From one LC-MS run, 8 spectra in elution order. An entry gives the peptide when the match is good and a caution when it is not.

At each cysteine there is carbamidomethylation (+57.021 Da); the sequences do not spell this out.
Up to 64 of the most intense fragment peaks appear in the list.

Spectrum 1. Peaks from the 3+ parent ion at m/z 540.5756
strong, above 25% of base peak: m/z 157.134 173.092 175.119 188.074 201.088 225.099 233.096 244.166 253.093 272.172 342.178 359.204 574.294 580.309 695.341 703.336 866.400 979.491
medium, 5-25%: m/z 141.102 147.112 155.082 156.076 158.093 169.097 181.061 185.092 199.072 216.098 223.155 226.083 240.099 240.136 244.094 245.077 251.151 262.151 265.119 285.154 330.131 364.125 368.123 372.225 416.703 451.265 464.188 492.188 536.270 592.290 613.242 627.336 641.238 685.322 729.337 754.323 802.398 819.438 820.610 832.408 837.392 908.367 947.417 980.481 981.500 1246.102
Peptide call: MEQDHLYESQPSR (prob. 0.99)
Matched intensity: 36% | Precursor neutral mass: 1618.705 Da | Order taken from the database: M1-H5, S9-Q10
Peak labels:
ion	m/z
y1 +R	175.119
y2 +S	262.151
y3 +P	359.204
y5 +SQ	574.294
y6 +E	703.336
y7 +Y	866.400
y8 +L	979.491
b5	641.238
b6 +L	754.323
y1-NH3	158.093
y3-NH3	342.178
y6-H2O	685.322
a2	233.096
a5	613.242

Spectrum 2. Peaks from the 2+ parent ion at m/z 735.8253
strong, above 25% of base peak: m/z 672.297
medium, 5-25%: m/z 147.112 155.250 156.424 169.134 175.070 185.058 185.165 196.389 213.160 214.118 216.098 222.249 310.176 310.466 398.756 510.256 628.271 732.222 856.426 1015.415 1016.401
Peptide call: VLNESCEEEAYK (prob. 0.90)
Matched intensity: 24% | Species: Madurella mycetomatis | Precursor neutral mass: 1469.636 Da | Order taken from the database: V1-L2, N3-E8, E9-A10
Peak labels:
ion	m/z
y1 +K	147.112
y2 +Y	310.176
y4 +EA	510.256
b2 +VL	213.160
a2	185.165

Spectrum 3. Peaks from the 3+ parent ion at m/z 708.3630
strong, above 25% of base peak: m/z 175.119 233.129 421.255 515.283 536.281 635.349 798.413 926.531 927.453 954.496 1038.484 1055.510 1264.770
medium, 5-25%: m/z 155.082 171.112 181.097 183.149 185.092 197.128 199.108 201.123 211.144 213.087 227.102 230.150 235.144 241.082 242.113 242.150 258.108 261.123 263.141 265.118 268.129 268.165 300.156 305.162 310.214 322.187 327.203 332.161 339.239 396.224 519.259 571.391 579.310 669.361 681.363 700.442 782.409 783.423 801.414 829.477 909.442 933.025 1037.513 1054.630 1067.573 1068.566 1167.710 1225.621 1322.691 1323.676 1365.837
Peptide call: TKGLDPTSPGLQEYVDVFR at M+1 (prob. 0.99)
Matched intensity: 59% | Species: Madurella mycetomatis | Precursor neutral mass: 2122.067 Da (M+1 peak) | Order taken from the database: T1-K2, G3-D5, P6-P9
Peak labels:
ion	m/z
y1 +R	175.119
y2 +F	322.187
y3 +V	421.255
y4 +D	536.281
y5 +V	635.349
y6 +Y	798.413
y7 +E	927.453
y8 +Q	1055.510
y10 +GL	1225.621
b2 +TK	230.150
b5 +GLD	515.283
b10	954.496
b11 +L	1067.573
y2-NH3	305.162
y4-NH3	519.259
y7-H2O	909.442
y8-H2O	1037.513
y8-NH3	1038.484
b8-H2O	782.409
internal PG	155.082
internal GL	171.112
internal PT-H2O	181.097
internal SP	185.092
internal PT	199.108
internal DP	213.087
internal YV-CO	235.144
internal SPG	242.113
internal LQ	242.150
internal QE	258.108
internal YV	263.141
internal PGL	268.165
internal PGLQ	396.224

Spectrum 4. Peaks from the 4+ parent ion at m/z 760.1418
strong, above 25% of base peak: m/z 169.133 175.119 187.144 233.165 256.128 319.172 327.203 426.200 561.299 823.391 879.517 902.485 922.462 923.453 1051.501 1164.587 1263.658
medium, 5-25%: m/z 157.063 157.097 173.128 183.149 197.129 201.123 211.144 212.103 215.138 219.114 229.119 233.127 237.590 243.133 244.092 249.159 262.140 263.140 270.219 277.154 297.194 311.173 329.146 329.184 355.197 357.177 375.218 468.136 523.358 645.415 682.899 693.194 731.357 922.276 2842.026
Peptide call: GVGDQEEGGQQDLVFIVEEKPHPLFIR at M+1 (prob. 0.60)
Precursor neutral mass: 3036.538 Da (M+1 peak)
Peak labels:
ion	m/z
y1 +R	175.119
y5	645.415
y7 +PH	879.517
y11++	682.899
b2 +GV	157.097
b4 +GD	329.146

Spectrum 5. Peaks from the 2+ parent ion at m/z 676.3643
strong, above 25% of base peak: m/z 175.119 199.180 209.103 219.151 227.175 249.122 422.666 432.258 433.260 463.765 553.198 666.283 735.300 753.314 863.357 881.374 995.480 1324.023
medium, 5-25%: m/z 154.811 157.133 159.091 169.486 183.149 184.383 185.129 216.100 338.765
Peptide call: AHNDDISQILIL (prob. 0.85)
Matched intensity: 46% | Species: Madurella mycetomatis | Precursor neutral mass: 1350.714 Da | Order taken from the database: A1-H2, N3-D5
Peak labels:
ion	m/z
b2 +AH	209.103
b5 +NDD	553.198
b6 +I	666.283
b7 +S	753.314
b8 +Q	881.374
y2-H2O	227.175
b7-H2O	735.300
b8-H2O	863.357
internal SQ	216.100

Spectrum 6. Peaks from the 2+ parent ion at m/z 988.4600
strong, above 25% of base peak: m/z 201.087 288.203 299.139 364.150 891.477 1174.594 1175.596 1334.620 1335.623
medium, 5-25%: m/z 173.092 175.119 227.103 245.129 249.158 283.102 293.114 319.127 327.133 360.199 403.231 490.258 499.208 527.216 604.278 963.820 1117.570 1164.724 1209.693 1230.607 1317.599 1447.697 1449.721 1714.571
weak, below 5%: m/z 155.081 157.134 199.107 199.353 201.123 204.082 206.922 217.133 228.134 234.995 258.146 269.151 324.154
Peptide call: AEYYICGPEPFMIDIR at M+2 (prob. 0.99)
Matched intensity: 82% | Species: Madurella mycetomatis | Precursor neutral mass: 1974.905 Da (M+2 peak) | Order taken from the database: A1-E2, P8-E9, P10-I13
Peak labels:
ion	m/z
y1 +R	175.119
y2 +I	288.203
y3 +D	403.231
y7	891.477
y9 +PE	1117.570
y10 +G	1174.594
y11 +C	1334.620
y12 +I	1447.697
b2 +AE	201.087
b3 +Y	364.150
b4 +Y	527.216
y11-NH3	1317.599
a2	173.092
internal GP	155.081
internal PE-CO	199.107
internal PF-CO	217.133
internal PE	227.103
internal PF	245.129
internal EY	293.114
internal YY-CO	299.139
internal PEP	324.154
internal YY	327.133
internal PFMID	604.278
y10 isotope	1175.596
y11 isotope	1335.623

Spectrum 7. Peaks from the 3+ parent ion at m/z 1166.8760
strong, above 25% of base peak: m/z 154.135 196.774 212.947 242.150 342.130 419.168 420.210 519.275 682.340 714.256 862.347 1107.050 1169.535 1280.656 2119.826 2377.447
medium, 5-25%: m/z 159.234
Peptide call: LQGPFEFDLNPEDEQDDEVELKDIYVSGEK at M+1 (prob. 0.55)
Precursor neutral mass: 3497.606 Da (M+1 peak)
Peak labels:
ion	m/z
y4	420.210
y5 +V	519.275
y6 +Y	682.340
y11	1280.656
b2 +LQ	242.150
internal PED	342.130
internal PEDEQD	714.256

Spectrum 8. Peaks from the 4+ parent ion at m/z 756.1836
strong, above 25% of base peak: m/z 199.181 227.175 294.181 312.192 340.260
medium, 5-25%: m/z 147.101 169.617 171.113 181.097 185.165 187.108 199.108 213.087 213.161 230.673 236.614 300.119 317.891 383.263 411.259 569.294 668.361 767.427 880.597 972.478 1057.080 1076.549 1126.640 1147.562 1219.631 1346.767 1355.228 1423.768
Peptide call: ILLVPTIVPDIKDVVSVAAGTDHSFAITK at M+2 (prob. 0.60)
Precursor neutral mass: 3020.705 Da (M+2 peak)
Peak labels:
ion	m/z
y10	1076.549
y11 +A	1147.562
b2 +IL	227.175
b3 +L	340.260
a2	199.181
internal PTI-H2O	294.181
internal PTI	312.192
internal LVPT	411.259
internal PDIKD	569.294
internal PDIKDV	668.361

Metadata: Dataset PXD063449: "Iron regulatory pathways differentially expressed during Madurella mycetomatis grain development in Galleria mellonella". The biological source of the sample is Madurella mycetomatis. The sample: strain: MM55; material: mycelia; treatment: iron limitation; time: 7 days; medium: iron-deplete yeast nitrogen base with glucose and glutamine, pH 6.5; extract: SDS lysate, FASP tryptic digest. The proteins were cleaved with trypsin. Instrument: Q Exactive (fragmentation by HCD).